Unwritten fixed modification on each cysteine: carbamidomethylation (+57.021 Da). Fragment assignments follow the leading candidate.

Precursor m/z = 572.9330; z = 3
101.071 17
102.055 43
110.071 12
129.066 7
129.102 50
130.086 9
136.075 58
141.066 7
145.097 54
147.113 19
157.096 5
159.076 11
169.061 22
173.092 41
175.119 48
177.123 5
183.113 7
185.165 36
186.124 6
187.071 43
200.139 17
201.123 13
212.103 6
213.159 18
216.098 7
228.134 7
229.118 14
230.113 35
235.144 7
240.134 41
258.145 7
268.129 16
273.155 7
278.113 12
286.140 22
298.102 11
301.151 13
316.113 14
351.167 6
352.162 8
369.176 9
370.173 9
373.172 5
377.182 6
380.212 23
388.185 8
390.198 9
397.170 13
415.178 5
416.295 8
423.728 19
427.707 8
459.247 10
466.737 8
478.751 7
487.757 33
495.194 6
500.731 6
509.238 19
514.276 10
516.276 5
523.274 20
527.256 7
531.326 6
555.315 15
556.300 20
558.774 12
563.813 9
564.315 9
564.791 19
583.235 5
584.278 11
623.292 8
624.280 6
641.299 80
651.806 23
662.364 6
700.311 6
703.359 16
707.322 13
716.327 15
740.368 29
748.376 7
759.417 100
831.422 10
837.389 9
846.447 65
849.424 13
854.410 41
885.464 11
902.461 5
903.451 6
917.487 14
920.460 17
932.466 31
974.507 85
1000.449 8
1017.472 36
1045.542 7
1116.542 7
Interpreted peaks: a1 at 102.055, immonium H at 110.071, y1-H2O at 129.102, y1-NH3 at 130.086, immonium Y at 136.075, y1 at 147.113, a2 at 159.076, b2-H2O at 169.061, b2 at 187.071, a3 at 258.145, b3-H2O at 268.129, b3 at 286.140, internal-EGE-H2O at 298.102, internal-EGE at 316.113, y3-NH3 at 373.172, internal-VYN at 377.182, y3 at 390.198, b4-H2O at 397.170, b4 at 415.178, y8++ at 427.707, y9-NH3++ at 500.731, y9++ at 509.238, y4 at 527.256, y10++ at 558.774, b6-H2O at 583.235, y5 at 584.278, y11++ at 623.292, y6 at 641.299, y12++ at 651.806, b7 at 700.311, y13-H2O++ at 707.322, y13++ at 716.327, y7 at 740.368, y8-NH3 at 837.389, y8 at 854.410, y9-NH3 at 1000.449, y9 at 1017.472, y10 at 1116.542
Proposed sequence: EGVEGEVYNVGGHNEK [very high]
Modified residues: none; Calculated mass: 1715.7751 Da; Matched intensity: 40%

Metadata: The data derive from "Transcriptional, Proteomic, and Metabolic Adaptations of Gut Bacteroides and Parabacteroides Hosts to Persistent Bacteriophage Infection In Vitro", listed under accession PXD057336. Protease: trypsin. Tandem mass spectra were obtained on Orbitrap Exploris 480 by means of HCD fragmentation.